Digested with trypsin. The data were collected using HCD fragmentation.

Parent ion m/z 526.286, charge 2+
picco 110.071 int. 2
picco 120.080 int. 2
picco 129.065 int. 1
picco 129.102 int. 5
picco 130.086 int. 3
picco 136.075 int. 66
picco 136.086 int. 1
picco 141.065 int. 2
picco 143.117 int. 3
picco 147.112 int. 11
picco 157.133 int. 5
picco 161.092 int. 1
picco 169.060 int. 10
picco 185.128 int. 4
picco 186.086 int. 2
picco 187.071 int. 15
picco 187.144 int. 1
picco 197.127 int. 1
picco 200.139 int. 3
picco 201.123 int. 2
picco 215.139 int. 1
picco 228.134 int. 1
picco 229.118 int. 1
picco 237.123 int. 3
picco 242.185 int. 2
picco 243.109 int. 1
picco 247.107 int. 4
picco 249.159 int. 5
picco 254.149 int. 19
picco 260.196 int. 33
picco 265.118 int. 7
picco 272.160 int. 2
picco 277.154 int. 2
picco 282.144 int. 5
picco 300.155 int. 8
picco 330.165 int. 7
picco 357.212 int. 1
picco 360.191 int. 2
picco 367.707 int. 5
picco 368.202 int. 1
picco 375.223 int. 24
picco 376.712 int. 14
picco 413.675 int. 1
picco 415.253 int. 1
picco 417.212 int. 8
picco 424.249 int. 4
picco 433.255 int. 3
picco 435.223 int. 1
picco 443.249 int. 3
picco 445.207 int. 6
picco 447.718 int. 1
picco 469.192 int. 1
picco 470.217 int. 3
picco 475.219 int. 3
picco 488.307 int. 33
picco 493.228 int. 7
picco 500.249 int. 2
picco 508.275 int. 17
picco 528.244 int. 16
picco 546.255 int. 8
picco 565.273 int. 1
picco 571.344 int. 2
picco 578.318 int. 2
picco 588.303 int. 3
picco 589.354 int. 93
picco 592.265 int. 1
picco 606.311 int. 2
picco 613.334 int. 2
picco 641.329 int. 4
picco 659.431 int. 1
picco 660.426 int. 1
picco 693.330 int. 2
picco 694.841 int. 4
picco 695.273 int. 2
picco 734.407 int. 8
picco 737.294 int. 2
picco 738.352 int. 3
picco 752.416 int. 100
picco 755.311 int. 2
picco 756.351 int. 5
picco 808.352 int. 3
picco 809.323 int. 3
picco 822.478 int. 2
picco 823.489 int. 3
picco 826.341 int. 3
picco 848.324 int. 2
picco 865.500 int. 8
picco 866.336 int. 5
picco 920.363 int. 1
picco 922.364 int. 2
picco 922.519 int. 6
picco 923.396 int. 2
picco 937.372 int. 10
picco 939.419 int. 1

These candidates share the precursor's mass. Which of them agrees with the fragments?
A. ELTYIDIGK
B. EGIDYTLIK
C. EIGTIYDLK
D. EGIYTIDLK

D = EGIYTIDLK. b and y ions matched in the spectrum: 2 for A, 9 for B, 7 for C and 12 for D.

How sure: confident
Fragment matches:
752.416	y6
589.354	y5
136.075	Imm-Y
260.196	y2
488.307	y4
375.223	y3
187.071	b2
376.712	y6^2
147.112	y1
169.060	b2-H2O
546.255	b5-H2O
865.500	y7
734.407	y6-H2O
300.155	b3
493.228	YTID internal
265.118	YT internal
330.165	TID internal
445.207	b4-H2O
922.519	y8
367.707	y6-H2O^2
282.144	b3-H2O
249.159	IY-CO internal
129.102	y1-H2O
424.249	y7-H2O^2
247.107	YT-H2O internal
130.086	y1-NH3
237.123	YT-CO internal
433.255	y7^2
443.249	TIDL internal
571.344	y5-H2O
242.185	y2-H2O
201.123	ID-CO internal
277.154	IY internal
272.160	a3
229.118	ID internal
215.139	TI internal
357.212	y3-H2O
435.223	GIYT internal
187.144	TI-CO internal
368.202	y6-NH3^2
197.127	TI-H2O internal